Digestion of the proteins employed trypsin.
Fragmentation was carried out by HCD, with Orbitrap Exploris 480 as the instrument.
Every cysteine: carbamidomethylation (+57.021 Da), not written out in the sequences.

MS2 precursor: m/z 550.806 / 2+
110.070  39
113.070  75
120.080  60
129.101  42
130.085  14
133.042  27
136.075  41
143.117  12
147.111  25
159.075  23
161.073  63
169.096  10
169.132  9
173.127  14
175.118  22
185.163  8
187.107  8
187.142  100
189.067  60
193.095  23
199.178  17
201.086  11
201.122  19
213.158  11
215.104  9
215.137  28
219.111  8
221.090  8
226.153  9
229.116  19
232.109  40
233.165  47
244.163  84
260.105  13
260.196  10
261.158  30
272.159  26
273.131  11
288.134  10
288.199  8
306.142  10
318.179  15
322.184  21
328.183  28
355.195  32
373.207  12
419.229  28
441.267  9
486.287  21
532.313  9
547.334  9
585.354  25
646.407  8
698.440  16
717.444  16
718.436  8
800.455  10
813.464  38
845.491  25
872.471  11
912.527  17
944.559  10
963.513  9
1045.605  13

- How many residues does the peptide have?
  10 amino acid residues.

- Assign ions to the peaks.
  y1 +K (147.111); y2 +P (244.163); y3 +E (373.207); y4 +I (486.287); y5 +V (585.354); y6 +I (698.440); y7 +D (813.464); y8 +V (912.527); b2 +GM (189.067); b3 +V (288.134); y1-H2O (129.101); y1-NH3 (130.085); y2-H2O (226.153); y3-H2O (355.195); a2 (161.073); internal VDI (328.183); internal DIVI (441.267)

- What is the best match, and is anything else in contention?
  GMVDIVIEPK (high)
Likely co-fragmented peptide: TLCVETVQAVKFPR, 3+, precursor 549.97. Ions: y1 (175.118); b2 (215.137); y4 (547.334); y7 (845.491); y8 (944.559); y9 (1045.605)